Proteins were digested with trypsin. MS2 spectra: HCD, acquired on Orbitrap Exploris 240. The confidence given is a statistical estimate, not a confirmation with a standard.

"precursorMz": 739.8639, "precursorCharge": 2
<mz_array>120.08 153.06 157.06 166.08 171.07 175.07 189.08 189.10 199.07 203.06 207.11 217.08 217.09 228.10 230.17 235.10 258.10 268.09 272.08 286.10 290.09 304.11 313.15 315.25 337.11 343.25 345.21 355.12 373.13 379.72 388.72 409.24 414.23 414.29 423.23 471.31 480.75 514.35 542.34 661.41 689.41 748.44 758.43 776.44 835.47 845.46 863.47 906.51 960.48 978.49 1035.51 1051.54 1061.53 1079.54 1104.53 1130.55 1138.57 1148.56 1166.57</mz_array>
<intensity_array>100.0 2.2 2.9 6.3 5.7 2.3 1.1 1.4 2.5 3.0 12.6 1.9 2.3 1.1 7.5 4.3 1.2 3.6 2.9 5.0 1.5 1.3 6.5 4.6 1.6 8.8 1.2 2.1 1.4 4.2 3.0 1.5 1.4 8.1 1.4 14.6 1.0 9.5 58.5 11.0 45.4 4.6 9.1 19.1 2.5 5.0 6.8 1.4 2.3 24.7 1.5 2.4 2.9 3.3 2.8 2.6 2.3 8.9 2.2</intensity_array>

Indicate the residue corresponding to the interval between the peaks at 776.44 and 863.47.
The difference is 87.03, which corresponds to serine (S), residue mass 87.03.

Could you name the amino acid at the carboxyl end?
F = phenylalanine.

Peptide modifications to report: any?
Yes, specifically a TMT 6/10/11-plex tag on the N-terminus.

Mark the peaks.
* 166.08 = y1
* 313.15 = y2
* 343.25 = b1
* 414.29 = b2
* 471.31 = b3
* 542.34 = b4
* 689.41 = b5
* 776.44 = b6
* 863.47 = b7
* 978.49 = b8
* 1079.54 = b9
* 1166.57 = b10
* 758.43 = b6-H2O
* 845.46 = b7-H2O
* 960.48 = b8-H2O
* 1061.53 = b9-H2O
* 1148.56 = b10-H2O
* 315.25 = a1
* 514.35 = a4
* 661.41 = a5
* 748.44 = a6
* 835.47 = a7
* 1051.54 = a9
* 1138.57 = a10
* 157.06 = int(SS-H2O)
* 171.07 = int(TS-H2O)
* 175.07 = int(SS)
* 189.08 = int(TS)
* 199.07 = int(DT-H2O)
* 203.06 = int(SD)
* 207.11 = int(FS-CO)
* 217.08 = int(DT)
* 217.09 = int(FS-H2O)
* 235.10 = int(FS)
* 272.08 = int(SSD-H2O)
* 286.10 = int(SDT-H2O)
* 290.09 = int(SSD)
* 304.11 = int(SDT)
* 120.08 = imm F
* 230.17 = cleaved tag

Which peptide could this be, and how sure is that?
(+229.16)-LAGAFSSDTSFF
Assignment confidence: near certain, 99%
Alternatives: none